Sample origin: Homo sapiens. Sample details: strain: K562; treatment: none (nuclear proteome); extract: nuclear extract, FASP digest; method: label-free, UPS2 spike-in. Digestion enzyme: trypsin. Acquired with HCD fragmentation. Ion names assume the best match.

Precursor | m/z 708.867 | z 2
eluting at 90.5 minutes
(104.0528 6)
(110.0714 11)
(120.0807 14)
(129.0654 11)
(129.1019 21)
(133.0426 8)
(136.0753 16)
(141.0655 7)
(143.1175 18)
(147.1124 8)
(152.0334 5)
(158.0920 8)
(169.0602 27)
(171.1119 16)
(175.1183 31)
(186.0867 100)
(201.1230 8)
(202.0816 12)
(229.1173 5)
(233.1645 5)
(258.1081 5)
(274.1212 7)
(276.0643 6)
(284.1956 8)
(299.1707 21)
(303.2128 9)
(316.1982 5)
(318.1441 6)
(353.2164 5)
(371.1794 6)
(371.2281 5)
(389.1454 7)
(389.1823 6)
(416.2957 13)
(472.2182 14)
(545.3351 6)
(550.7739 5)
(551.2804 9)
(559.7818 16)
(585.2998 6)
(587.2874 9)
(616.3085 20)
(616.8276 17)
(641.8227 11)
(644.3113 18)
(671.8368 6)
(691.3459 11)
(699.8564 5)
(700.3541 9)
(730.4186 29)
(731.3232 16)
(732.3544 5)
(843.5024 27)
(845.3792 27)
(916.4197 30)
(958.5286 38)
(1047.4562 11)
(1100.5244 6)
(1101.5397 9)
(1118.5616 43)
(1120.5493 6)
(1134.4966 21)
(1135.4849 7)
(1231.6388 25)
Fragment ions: 186.0867 -> b2, 1118.5616 -> y9, 958.5286 -> y8, 175.1183 -> y1, 730.4186 -> y6, 169.0602 -> b2-NH3, 843.5024 -> y7, 1231.6388 -> y10, 299.1707 -> b3, 559.7818 -> y9++, 416.2957 -> y3, 303.2128 -> y2, 700.3541 -> precursor-NH3++, 1101.5397 -> y9-NH3, 158.0920 -> a2, 133.0426 -> C(cam) immonium, 201.1230 -> internal DL-CO, 389.1454 -> internal LC(+57.02)D, 274.1212 -> internal LC(+57.02), 276.0643 -> internal C(+57.02)D, 671.8368 -> y11-NH3++, 545.3351 -> y4, 229.1173 -> internal DL, 550.7739 -> y9-H2O++, 699.8564 -> precursor-H2O++
Assignment: GQLC(+57.02)DLNAELKR 99%
PTMs: carbamidomethylation on C4 | Formula: C58H101N19O20S | Theoretical neutral mass: 1415.7191 Da | Protein's organism: Homo sapiens | Precursor neutral mass: 1415.719 Da | Order not shown by the fragments: G1-Q2, N7-A8
Likely co-fragmented peptide: GILSMANSGPNSNR (2+), giving 171.1119 -> b2, 284.1956 -> b3, 371.2281 -> b4, 587.2874 -> y5, 644.3113 -> y6, 845.3792 -> y8, 916.4197 -> y9, 1047.4562 -> y10, 1134.4966 -> y11